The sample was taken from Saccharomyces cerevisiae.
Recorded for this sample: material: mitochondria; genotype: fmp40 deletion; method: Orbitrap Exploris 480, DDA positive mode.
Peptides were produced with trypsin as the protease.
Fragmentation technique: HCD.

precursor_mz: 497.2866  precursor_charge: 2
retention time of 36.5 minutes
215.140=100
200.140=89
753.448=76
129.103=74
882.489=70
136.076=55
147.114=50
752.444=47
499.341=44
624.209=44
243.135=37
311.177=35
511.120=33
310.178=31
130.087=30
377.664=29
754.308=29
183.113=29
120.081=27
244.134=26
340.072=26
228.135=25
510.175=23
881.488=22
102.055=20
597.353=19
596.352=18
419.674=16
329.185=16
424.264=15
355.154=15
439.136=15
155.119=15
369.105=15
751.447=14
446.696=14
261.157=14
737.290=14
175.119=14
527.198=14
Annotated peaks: 215.140: a2; 129.103: y1-H2O; 136.076: imm Y; 147.114: y1; 243.135: b2; 310.178: y2; 130.087: y1-NH3; 102.055: imm E; 751.447: y7
Ranked matches:
1. IEGVTALYK - 90%
Mods: none; Precursor mass error: +4.4 ppm; Matched intensity: 32%; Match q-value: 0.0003; Source protein: Mitochondrial oxaloacetate transport protein (OAC1, P32332); Species: Saccharomyces cerevisiae; Observed mass: 992.559 Da